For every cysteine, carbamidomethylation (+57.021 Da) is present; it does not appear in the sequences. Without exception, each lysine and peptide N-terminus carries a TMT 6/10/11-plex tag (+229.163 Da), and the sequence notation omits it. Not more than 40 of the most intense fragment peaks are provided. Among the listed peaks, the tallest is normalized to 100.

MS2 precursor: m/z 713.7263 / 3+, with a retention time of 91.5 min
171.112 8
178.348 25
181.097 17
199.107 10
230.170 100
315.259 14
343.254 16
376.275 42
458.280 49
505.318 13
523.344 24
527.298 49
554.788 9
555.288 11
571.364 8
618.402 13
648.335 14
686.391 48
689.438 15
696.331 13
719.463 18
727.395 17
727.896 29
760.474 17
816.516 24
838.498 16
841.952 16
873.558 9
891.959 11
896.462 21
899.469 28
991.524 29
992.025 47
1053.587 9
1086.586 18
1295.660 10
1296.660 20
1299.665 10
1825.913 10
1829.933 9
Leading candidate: unknown
Observed mass: 2138.157 Da

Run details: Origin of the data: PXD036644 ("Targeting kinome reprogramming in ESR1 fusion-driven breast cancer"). The study's record names Homo sapiens and Mus musculus. Experimental condition: material: patient-derived xenograft tumor; clinical group: ER-positive breast cancer; fraction: 05. Protease for the digest: trypsin. The mass spectrometer used was LTQ Orbitrap, with HCD as the fragmentation method.